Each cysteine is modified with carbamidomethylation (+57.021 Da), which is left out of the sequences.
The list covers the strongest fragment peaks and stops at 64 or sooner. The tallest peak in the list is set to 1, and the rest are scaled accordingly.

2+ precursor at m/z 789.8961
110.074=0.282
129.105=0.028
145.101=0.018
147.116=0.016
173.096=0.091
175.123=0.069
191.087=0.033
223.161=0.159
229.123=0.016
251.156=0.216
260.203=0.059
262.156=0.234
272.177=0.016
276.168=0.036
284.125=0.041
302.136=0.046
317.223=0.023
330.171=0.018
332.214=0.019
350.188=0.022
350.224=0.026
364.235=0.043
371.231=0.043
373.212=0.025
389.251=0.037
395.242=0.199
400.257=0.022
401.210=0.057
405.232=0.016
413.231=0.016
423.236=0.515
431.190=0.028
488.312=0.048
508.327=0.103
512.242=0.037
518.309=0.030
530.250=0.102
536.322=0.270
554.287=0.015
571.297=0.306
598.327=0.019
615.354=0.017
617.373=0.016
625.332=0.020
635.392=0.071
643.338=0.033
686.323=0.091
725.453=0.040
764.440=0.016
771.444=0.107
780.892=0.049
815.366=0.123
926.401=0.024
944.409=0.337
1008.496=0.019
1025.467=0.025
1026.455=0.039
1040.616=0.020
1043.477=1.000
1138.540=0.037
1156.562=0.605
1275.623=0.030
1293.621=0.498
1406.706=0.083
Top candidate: TALHIVEEDGTHTR [99%]
Calculated mass: 1577.7798 Da | Error: -1.4 ppm | Explained intensity: 67% | Bond coverage: 10 of 13 | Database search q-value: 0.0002 | Protein's organism: Streptomyces rimosus
Matched peaks: [(276.168, "y2"), (413.231, "y3"), (571.297, "y5"), (686.323, "y6"), (815.366, "y7"), (944.409, "y8"), (1043.477, "y9"), (1156.562, "y10"), (1293.621, "y11"), (1406.706, "y12"), (423.236, "b4"), (536.322, "b5"), (635.392, "b6"), (764.440, "b7"), (1008.496, "b9"), (926.401, "y8-H2O"), (1025.467, "y9-H2O"), (1026.455, "y9-NH3"), (518.309, "b5-H2O"), (617.373, "b6-H2O"), (395.242, "a4"), (508.327, "a5"), (780.892, "precursor-H2O²⁺"), (364.235, "internal LHI")]

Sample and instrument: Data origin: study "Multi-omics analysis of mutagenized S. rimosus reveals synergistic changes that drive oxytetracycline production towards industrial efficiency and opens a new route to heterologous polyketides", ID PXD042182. The sample was obtained from Streptomyces rimosus subsp. rimosus. Sample conditions: material: cells. Protease: trypsin. Instrument | Q Exactive HF. Processing: isotope clusters collapsed and converted to charge 1; other peaks left as measured.